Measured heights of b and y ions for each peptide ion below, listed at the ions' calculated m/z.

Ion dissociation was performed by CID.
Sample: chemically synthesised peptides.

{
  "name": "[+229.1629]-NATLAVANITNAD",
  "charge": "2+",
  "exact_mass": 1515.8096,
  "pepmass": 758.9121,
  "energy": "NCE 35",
  "peak_list": {"319.125": [3.8, "y3"], "344.213": [3.8, "b1"], "415.250": [11.5, "b2"], "420.173": [26.9, "y4"], "516.298": [11.5, "b3"], "533.257": [11.5, "y5"], "629.382": [26.9, "b4"], "647.299": [30.8, "y6"], "700.419": [53.8, "b5"], "718.337": [65.4, "y7"], "799.488": [100.0, "b6"], "817.405": [15.4, "y8"], "870.525": [42.3, "b7"], "888.442": [19.2, "y9"], "984.568": [23.1, "b8"], "1001.526": [3.8, "y10"], "1097.652": [61.5, "b9"], "1102.574": [3.8, "y11"], "1173.611": [7.7, "y12"], "1198.699": [15.4, "b10"]}
}

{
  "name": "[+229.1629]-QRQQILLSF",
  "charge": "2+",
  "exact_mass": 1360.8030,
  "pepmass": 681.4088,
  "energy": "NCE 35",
  "peak_list": {"253.118": [5.0, "y2"], "358.229": [2.0, "b1"], "385.727": [9.0, "b4^2"], "442.269": [21.0, "b5^2"], "498.811": [54.0, "b6^2"], "514.330": [4.0, "b2"], "555.353": [60.0, "b7^2"], "598.869": [100.0, "b8^2"], "642.388": [2.0, "b3"], "770.447": [4.0, "b4"], "883.531": [9.0, "b5"], "996.615": [13.0, "b6"], "1004.589": [2.0, "y8"], "1109.699": [7.0, "b7"]}
}

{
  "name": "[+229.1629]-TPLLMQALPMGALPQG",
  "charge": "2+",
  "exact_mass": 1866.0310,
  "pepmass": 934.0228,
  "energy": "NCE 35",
  "peak_list": {"301.151": [22.0, "y3"], "414.235": [9.0, "y4"], "485.272": [2.0, "y5"], "541.355": [3.0, "b3"], "542.293": [3.0, "y6"], "654.439": [5.0, "b4"], "673.334": [1.0, "y7"], "770.387": [97.0, "y8"], "785.479": [7.0, "b5"], "883.471": [33.0, "y9"], "913.538": [12.0, "b6"], "954.508": [3.0, "y10"], "984.575": [10.0, "b7"], "1082.566": [6.0, "y11"], "1097.659": [100.0, "b8"], "1194.712": [2.0, "b9"], "1213.607": [2.0, "y12"], "1325.752": [5.0, "b10"], "1326.691": [6.0, "y13"], "1382.774": [2.0, "b11"], "1453.811": [12.0, "b12"], "1536.828": [1.0, "y15"], "1566.895": [58.0, "b13"]}
}

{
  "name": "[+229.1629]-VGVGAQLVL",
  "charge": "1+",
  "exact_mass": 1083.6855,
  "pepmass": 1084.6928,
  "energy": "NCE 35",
  "peak_list": {"329.239": [2.0, "b1"], "386.260": [4.0, "b2"], "485.328": [8.0, "b3"], "542.350": [7.0, "b4"], "613.387": [10.0, "b5"], "741.446": [40.0, "b6"], "756.461": [2.0, "y8"], "854.530": [68.0, "b7"], "953.598": [100.0, "b8"]}
}

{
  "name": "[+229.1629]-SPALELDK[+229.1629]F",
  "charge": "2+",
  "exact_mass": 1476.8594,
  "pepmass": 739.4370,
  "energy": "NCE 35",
  "peak_list": {"317.202": [28.0, "b1"], "376.231": [2.0, "y4^2"], "485.292": [7.0, "b3"], "523.344": [100.0, "y2"], "581.339": [6.0, "y8^2"], "598.376": [10.0, "b4"], "638.371": [11.0, "y3"], "656.897": [33.0, "b8^2"], "727.419": [15.0, "b5"], "751.455": [18.0, "y4"], "840.503": [7.0, "b6"], "880.498": [12.0, "y5"], "955.530": [75.0, "b7"], "993.582": [8.0, "y6"], "1064.619": [3.0, "y7"], "1161.672": [50.0, "y8"]}
}